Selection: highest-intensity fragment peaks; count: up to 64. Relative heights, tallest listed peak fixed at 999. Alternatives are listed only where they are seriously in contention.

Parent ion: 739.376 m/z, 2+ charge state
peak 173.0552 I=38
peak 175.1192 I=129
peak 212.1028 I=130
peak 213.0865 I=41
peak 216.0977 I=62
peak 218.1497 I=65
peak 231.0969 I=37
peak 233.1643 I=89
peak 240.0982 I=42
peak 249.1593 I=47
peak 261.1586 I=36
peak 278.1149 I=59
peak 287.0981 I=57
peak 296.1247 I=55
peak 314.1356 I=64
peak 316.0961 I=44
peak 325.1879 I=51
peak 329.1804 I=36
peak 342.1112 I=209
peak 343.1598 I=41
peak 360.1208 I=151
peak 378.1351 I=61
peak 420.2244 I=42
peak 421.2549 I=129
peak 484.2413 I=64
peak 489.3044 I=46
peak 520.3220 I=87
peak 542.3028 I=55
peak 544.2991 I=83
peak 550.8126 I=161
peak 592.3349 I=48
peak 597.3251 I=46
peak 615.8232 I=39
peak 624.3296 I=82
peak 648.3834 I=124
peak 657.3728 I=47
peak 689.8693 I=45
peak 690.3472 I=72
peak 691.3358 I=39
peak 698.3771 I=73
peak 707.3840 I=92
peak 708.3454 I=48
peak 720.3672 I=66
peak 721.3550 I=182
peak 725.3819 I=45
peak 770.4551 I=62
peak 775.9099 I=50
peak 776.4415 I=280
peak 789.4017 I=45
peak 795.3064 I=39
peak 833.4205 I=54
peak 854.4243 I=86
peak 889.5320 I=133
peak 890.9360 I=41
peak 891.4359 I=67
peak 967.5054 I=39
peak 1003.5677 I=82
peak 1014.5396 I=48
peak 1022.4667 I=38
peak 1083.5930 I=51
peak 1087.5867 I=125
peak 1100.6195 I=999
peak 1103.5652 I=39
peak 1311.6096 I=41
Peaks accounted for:
175.1192  y1 +R
421.2549  y3 +FV
520.3220  y4 +V
648.3834  y5 +Q
776.4415  y6 +Q
889.5320  y7 +I
1003.5677  y8 +N
1100.6195  y9 +P
550.8126  y9(2+)
624.3296  y10(2+) +M[+15.9949]
231.0969  b2 +ET
378.1351  b3 +M[+15.9949]
1083.5930  y9-17
542.3028  y9-17(2+)
592.3349  y10-64(2+)
615.8232  y10-17(2+)
213.0865  b2-18
314.1356  b3-64
360.1208  b3-18
212.1028  PN internal
325.1879  PNI internal
Leading candidate: ETM[+15.9949]PNIQQVFVR
Match confidence: near certain
PTMs: oxidation on M3
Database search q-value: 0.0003
Measured neutral mass: 1476.737 Da
Stretches of unproven order: E1-T2, F10-V11

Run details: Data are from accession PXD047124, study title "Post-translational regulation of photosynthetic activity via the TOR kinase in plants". The sample was taken from Nicotiana benthamiana. Sample details: material: leaf; treatment: biotin labelling; time: 30 min; extract: streptavidin enrichment of biotinylated proteins. The digestion used trypsin. Acquired on Q Exactive with HCD.